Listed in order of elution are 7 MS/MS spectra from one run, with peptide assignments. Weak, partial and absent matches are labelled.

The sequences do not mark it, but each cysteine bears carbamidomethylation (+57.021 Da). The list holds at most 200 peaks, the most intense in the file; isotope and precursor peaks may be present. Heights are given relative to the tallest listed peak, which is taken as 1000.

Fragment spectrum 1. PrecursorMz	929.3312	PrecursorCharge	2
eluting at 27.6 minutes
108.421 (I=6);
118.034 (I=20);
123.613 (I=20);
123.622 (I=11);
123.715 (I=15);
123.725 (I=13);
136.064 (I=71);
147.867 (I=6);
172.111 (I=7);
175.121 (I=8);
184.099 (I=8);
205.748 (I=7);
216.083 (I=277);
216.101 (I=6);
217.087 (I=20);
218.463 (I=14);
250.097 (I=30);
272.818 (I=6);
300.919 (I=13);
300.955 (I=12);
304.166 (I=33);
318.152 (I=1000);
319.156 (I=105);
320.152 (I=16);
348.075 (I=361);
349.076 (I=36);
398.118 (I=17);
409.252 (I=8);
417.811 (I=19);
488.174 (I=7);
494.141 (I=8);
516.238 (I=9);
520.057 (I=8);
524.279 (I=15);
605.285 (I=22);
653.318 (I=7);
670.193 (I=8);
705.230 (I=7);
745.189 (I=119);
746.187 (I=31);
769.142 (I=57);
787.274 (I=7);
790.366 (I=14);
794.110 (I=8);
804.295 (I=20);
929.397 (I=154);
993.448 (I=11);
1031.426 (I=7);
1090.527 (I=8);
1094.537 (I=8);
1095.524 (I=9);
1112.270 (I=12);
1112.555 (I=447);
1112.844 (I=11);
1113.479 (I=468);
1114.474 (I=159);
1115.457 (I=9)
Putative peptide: unidentified
Measured neutral mass: 1856.648 Da

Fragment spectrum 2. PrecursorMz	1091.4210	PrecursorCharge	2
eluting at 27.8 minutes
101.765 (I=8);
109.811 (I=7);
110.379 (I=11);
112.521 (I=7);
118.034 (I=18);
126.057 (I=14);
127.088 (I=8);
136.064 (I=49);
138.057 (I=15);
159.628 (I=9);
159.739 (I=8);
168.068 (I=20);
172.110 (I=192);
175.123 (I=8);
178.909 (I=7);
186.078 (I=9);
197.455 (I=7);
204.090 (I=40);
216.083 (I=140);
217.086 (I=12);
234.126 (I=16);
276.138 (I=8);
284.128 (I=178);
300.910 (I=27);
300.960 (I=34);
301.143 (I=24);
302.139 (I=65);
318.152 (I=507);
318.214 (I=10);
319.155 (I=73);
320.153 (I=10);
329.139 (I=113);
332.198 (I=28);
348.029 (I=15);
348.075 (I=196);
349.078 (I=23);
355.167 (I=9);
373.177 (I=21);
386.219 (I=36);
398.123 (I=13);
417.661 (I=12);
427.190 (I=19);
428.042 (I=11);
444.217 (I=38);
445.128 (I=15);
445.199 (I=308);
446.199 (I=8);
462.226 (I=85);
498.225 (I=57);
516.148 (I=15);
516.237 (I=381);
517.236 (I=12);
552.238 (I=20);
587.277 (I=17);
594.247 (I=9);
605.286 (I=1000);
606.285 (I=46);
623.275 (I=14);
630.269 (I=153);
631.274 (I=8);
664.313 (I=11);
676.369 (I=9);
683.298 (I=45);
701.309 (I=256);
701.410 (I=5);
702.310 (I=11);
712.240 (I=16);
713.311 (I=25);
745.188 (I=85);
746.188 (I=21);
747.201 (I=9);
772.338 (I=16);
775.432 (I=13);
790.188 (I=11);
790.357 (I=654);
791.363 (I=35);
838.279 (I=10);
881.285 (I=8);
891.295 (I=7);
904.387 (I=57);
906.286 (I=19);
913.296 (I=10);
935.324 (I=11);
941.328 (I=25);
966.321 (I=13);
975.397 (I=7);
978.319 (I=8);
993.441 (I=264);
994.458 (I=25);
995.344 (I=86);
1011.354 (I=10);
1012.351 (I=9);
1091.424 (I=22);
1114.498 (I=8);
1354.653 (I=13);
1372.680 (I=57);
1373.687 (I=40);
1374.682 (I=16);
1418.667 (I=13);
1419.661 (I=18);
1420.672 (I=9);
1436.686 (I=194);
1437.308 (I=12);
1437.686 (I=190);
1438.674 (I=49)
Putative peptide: unassigned
Measured neutral mass: 2180.827 Da

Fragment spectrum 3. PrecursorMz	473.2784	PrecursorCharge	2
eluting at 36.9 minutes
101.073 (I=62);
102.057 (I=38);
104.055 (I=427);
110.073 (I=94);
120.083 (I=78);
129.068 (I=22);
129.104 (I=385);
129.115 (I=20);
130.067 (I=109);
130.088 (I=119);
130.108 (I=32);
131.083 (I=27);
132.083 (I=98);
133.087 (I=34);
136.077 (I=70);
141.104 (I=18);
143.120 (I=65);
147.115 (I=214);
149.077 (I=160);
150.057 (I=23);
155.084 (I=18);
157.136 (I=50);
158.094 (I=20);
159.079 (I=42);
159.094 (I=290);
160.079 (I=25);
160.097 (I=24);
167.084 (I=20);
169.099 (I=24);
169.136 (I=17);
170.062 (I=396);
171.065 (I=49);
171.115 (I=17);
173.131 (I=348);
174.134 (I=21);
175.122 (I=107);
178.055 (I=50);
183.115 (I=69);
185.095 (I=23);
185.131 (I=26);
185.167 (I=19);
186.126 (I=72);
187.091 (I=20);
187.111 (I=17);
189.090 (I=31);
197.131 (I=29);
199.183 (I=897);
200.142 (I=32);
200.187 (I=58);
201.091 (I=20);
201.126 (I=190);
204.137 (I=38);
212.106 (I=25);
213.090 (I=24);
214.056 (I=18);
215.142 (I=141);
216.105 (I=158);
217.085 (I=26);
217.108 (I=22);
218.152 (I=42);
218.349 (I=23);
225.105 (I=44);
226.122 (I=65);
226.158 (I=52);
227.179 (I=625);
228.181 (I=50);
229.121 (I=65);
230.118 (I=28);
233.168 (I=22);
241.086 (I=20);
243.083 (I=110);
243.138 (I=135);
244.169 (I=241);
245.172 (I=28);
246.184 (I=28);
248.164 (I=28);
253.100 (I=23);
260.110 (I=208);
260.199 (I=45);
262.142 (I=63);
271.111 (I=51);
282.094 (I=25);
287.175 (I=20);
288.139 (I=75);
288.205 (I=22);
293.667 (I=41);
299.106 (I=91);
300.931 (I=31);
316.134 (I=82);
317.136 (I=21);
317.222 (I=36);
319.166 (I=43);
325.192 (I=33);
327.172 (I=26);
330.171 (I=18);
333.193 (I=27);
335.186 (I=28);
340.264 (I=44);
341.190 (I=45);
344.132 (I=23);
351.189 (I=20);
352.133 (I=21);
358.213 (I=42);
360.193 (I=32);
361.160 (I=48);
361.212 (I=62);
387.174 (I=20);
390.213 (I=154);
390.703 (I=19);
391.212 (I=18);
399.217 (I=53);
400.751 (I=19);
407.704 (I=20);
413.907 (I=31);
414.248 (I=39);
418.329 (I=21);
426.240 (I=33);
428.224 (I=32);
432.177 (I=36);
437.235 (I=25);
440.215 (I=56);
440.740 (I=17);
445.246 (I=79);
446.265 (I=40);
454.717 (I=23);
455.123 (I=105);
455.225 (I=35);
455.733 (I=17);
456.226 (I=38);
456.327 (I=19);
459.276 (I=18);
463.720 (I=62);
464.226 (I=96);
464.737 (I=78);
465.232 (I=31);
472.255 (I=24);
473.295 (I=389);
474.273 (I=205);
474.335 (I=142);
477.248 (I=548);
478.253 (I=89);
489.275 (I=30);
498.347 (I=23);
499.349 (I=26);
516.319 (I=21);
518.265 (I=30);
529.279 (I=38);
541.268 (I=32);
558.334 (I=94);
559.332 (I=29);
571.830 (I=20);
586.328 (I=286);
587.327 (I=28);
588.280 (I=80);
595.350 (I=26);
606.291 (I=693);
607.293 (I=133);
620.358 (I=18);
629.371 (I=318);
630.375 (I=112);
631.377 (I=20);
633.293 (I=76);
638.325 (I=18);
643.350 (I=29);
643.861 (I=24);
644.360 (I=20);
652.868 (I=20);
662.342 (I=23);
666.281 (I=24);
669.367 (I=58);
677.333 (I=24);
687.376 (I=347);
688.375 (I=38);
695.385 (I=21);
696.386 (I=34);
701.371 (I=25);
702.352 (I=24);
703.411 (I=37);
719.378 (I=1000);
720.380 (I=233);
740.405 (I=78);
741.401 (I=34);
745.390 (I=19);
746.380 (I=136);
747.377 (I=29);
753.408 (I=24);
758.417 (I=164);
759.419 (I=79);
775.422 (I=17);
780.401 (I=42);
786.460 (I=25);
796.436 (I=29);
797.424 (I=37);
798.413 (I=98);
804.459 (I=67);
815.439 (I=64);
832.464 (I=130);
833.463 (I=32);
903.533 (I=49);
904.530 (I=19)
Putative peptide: LLIESGASR, probability 95%
Intensity explained: 32%
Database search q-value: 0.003
From protein: Deoxyribose-phosphate aldolase (deoC, A0AAW9K315)
Measured neutral mass: 944.542 Da
Order not fixed by the main ion series: A7-S8
Fragment assignments: imm E (102.06), imm R (129.12), y(1)-NH3 (158.09), y(1) (175.12), a(2) (199.18), a(2)+i (200.19), b(2) (227.18), b(2)+i (228.18), int. IES (330.17), y(3) (333.19), b(3) (340.26), y(7)-H2O^2 (351.19), y(7)^2 (360.19), y(4) (390.21), y(5) (477.25), y(5)+i (478.25), y(6)-H2O (588.28), b(6)-H2O (595.35), y(6) (606.29), y(6)+i (607.29), y(7)-H2O (701.37), y(7)-NH3 (702.35), y(7) (719.38), y(7)+i (720.38), y(8)-NH3 (815.44), y(8) (832.46), y(8)+i (833.46)
Looks chimeric with: WEALSNPK (2+, m/z 472.75): y(1) (147.12), y(2) (244.17), b(2) (316.13), y(3) (358.21), b(3) (387.17), y(4) (445.25), y(5) (558.33), y(6) (629.37), y(7) (758.42)

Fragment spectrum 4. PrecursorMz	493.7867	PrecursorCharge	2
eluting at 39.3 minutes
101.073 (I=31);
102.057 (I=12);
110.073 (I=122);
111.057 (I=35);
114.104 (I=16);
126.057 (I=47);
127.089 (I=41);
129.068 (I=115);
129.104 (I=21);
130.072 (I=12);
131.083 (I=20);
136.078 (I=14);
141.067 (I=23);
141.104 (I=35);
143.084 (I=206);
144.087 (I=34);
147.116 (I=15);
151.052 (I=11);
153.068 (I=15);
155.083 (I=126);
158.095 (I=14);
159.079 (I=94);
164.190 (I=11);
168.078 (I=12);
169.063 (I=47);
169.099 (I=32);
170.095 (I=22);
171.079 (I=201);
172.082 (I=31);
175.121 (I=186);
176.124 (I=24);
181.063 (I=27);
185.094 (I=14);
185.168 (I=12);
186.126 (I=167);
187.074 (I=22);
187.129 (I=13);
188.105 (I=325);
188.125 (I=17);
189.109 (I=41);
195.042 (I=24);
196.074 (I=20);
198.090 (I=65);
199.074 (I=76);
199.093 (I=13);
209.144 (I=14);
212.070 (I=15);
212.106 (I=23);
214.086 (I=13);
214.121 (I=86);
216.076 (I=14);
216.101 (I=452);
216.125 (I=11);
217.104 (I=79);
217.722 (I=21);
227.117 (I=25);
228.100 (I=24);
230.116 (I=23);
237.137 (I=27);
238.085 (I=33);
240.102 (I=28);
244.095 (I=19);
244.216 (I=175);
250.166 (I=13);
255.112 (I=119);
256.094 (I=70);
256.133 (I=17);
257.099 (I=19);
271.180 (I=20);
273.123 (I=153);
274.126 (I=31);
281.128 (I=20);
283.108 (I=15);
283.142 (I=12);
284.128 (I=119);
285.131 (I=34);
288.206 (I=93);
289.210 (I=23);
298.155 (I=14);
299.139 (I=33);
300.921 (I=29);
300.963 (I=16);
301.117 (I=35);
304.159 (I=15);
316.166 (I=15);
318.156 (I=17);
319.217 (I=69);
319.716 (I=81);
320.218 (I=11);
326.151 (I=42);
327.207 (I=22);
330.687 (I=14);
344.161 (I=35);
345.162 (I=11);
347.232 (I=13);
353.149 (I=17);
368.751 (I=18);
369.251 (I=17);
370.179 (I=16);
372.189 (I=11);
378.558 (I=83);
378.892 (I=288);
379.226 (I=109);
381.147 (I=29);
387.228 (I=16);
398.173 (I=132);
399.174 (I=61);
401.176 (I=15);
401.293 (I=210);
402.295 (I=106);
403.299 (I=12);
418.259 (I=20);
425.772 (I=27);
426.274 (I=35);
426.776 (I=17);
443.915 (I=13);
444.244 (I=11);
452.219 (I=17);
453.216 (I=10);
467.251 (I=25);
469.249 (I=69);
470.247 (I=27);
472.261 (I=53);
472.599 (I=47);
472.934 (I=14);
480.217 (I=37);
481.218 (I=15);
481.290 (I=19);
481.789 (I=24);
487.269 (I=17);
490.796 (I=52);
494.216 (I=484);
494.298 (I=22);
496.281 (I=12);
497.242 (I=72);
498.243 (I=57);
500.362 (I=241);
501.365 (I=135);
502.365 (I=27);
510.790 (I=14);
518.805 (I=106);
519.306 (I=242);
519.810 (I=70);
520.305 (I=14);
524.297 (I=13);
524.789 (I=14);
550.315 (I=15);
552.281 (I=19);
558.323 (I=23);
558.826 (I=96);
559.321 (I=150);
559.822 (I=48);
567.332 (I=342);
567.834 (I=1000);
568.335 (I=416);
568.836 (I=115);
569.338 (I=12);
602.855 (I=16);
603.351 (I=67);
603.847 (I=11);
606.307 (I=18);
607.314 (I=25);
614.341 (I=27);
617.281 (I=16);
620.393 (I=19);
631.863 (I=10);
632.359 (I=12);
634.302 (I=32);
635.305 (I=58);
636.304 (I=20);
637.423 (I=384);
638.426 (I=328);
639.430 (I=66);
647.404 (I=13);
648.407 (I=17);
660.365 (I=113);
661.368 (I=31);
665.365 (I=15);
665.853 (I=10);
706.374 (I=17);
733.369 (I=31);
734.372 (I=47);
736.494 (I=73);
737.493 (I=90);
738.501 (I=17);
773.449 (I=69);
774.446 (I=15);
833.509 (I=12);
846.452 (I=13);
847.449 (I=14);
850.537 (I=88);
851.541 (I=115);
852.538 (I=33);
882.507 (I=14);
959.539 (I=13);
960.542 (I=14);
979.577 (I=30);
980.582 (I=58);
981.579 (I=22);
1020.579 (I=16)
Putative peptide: not identified
Measured neutral mass: 985.559 Da

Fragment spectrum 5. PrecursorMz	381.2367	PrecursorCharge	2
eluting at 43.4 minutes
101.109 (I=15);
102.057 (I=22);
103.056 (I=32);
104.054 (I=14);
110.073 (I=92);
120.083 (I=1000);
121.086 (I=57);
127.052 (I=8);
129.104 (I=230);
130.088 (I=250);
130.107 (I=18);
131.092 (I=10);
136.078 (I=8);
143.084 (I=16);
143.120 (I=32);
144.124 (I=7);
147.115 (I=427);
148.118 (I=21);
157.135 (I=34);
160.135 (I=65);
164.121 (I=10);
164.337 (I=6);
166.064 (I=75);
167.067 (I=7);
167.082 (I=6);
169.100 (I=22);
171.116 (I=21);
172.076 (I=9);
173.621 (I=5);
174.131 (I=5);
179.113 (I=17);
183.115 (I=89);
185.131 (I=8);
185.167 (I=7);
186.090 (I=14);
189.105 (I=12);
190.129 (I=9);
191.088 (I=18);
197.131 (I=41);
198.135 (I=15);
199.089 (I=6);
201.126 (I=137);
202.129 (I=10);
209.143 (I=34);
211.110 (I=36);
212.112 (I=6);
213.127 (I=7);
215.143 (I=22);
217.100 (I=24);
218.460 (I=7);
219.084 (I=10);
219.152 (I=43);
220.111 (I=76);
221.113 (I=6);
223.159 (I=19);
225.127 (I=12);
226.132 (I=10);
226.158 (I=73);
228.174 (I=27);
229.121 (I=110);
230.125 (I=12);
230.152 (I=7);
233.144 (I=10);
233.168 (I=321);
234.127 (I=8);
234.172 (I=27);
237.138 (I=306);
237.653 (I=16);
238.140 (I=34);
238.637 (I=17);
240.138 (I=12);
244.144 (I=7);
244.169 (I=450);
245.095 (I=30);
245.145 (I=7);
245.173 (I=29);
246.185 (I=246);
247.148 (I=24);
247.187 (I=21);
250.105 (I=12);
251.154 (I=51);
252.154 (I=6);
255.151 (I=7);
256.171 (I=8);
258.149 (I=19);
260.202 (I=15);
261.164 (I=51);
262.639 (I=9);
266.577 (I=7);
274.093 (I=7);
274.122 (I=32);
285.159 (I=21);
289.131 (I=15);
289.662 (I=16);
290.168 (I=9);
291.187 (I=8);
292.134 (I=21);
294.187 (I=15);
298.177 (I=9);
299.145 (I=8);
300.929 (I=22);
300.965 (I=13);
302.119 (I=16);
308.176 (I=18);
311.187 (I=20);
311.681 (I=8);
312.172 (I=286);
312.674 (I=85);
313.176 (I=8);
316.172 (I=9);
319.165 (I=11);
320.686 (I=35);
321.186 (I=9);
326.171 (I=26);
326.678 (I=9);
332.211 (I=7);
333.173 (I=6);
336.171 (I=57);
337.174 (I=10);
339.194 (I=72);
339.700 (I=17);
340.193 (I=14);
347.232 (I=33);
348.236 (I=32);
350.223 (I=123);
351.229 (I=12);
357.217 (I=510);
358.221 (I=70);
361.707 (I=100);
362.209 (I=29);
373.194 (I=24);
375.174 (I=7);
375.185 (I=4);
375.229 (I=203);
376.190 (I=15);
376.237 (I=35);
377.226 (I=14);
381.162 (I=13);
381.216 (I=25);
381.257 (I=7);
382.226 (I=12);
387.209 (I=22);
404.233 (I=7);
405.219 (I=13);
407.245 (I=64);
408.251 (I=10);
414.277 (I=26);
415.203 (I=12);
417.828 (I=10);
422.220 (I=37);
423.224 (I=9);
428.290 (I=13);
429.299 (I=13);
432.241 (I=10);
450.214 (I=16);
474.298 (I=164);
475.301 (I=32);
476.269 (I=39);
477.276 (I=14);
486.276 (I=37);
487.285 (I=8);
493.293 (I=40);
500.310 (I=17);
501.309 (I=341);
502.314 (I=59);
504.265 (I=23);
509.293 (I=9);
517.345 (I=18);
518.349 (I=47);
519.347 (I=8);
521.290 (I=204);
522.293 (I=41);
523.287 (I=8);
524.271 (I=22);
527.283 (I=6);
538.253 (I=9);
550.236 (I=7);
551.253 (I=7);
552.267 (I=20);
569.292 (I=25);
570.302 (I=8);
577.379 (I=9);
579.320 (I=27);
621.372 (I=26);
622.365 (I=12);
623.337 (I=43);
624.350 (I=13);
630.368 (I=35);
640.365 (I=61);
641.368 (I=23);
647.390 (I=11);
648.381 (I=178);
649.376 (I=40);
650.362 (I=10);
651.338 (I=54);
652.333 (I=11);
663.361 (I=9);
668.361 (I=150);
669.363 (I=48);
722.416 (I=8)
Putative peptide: LFSGLPK, probability 95%
Intensity explained: 39%
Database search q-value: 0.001
From protein: Fructose-specific PTS transporter subunit EIIC (RAK27_05935, A0AAW9K4L0)
Measured neutral mass: 760.459 Da
Order not fixed by the main ion series: none
Fragment assignments: imm K (101.11), imm F (120.08), imm F+i (121.09), y(1)-H2O (129.10), y(1)-NH3 (130.09), y(1)-H2O+i (130.11), y(1)-NH3+i (131.09), y(1) (147.12), y(1)+i (148.12), y(2)-H2O (226.16), a(2) (233.17), a(2)+i (234.17), int. SGL-H2O (240.14), y(2) (244.17), y(2)+i (245.17), int. SGL (258.15), b(2) (261.16), int. FSG-H2O (274.12), int. FSG (292.13), a(4) (377.23), b(4)-H2O (387.21), b(4) (405.22), y(4) (414.28), y(5) (501.31), y(5)+i (502.31), y(6)-H2O (630.37), y(6) (648.38)
Looks chimeric with: VHLGNFVEVK (3+, m/z 381.22): b(2) (237.14), y(2) (246.19), b(3) (350.22), y(3) (375.23), b(4) (407.25), y(4) (474.30), b(5) (521.29), y(5) (621.37), b(6) (668.36)

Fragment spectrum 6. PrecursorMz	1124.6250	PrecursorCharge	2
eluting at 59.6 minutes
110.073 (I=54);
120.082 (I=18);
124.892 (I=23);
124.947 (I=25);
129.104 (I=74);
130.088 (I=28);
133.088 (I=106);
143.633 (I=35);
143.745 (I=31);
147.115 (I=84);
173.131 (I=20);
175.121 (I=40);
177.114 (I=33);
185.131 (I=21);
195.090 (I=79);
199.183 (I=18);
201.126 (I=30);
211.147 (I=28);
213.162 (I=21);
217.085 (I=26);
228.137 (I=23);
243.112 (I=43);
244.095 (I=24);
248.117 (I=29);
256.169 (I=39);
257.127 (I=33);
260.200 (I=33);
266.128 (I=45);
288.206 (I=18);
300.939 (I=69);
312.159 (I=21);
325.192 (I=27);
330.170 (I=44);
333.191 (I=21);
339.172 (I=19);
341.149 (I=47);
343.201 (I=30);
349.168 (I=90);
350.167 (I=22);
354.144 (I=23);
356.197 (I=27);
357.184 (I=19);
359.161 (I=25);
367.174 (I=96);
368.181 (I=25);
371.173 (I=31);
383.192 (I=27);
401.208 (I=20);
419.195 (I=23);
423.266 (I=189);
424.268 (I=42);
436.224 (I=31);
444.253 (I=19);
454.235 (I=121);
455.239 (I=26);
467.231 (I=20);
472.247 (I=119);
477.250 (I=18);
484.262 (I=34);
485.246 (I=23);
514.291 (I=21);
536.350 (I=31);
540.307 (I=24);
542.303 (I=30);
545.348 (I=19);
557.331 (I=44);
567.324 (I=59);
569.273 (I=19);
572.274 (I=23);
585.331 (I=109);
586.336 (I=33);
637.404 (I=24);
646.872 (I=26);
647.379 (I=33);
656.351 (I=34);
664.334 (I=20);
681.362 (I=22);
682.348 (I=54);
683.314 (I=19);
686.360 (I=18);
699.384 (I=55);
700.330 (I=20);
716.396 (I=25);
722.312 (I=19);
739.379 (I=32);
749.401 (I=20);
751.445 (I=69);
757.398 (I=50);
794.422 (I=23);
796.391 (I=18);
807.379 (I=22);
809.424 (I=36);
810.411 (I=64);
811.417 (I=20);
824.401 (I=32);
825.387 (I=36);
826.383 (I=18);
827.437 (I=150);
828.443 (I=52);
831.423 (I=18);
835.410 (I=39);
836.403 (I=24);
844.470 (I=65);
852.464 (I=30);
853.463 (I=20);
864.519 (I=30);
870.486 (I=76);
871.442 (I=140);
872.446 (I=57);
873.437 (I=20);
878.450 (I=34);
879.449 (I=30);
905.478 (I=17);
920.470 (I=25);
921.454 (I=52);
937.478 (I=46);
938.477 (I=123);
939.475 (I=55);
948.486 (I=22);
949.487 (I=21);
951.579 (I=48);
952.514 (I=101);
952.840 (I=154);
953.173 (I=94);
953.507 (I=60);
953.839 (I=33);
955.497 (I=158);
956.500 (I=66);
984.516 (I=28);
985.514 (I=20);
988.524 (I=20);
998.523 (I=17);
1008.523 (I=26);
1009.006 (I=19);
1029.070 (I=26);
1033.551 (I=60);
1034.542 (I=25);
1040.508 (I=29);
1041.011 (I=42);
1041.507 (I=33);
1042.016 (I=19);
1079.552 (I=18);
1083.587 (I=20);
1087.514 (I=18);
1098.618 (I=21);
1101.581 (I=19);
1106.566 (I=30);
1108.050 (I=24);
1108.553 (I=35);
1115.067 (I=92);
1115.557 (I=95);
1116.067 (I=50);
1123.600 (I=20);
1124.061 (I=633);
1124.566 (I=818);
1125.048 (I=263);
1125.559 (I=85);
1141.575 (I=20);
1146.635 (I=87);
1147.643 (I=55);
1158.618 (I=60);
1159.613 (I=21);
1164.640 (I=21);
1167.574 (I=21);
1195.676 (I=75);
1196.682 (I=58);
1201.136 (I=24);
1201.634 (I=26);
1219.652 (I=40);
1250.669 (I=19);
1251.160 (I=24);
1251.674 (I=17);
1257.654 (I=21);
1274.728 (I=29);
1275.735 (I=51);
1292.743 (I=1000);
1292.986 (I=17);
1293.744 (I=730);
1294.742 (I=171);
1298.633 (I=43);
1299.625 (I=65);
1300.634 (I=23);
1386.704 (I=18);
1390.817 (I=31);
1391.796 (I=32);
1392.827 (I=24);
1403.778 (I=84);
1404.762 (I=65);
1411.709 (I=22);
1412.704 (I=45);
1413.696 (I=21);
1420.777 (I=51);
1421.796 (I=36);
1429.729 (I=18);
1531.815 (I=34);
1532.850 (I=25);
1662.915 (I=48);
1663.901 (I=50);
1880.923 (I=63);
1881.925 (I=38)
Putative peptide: no reliable match
Measured neutral mass: 2247.235 Da

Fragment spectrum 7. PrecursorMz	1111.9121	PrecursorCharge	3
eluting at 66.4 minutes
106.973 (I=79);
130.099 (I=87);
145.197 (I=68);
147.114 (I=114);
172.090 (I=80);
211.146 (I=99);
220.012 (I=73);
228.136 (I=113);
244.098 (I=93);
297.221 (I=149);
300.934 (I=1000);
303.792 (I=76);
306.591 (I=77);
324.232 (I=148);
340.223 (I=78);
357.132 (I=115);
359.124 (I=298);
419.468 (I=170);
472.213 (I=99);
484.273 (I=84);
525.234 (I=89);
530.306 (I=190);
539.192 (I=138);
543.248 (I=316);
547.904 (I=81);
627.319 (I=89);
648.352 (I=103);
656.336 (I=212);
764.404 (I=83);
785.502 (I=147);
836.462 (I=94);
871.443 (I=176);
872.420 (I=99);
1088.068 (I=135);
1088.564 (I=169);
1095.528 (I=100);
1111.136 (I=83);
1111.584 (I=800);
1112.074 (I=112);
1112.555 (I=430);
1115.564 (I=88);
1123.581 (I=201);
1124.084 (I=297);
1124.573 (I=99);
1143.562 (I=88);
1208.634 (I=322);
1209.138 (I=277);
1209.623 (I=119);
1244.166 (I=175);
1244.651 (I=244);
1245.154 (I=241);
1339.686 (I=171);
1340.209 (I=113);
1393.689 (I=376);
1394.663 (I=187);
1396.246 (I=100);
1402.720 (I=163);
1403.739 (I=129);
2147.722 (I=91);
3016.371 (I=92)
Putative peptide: none found
Measured neutral mass: 3332.714 Da

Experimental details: The sample: material: bacterial cells; medium: meat simulation medium; time: exponential growth phase. Proteins were subjected to digestion with trypsin. The instrument in this experiment was Q Exactive HF-X; ions were fragmented by HCD.